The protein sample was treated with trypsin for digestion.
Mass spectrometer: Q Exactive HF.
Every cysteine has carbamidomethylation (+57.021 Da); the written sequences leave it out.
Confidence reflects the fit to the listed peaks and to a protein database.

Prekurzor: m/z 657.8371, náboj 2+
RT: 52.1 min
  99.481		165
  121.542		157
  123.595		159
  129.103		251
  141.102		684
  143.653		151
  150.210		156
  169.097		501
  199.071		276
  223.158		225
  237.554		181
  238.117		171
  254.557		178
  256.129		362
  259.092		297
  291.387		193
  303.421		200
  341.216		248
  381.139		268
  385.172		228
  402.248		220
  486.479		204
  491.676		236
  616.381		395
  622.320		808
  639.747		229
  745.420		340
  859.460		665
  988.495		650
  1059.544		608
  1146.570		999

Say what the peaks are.
402.248 (y3 +LNR), 616.381 (y5 +TL), 745.420 (y6 +E), 859.460 (y7 +N), 988.495 (y8 +E), 1059.544 (y9 +A), 1146.570 (y10 +S), 622.320 (y11(2+) +P), 169.097 (b2 +AP), 256.129 (b3 +S), 238.117 (b3-H2O), 141.102 (a2), 341.216 (internal-LLN), 385.172 (internal-PSAE)

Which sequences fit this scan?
{"APSAENETLLNR": "very high"}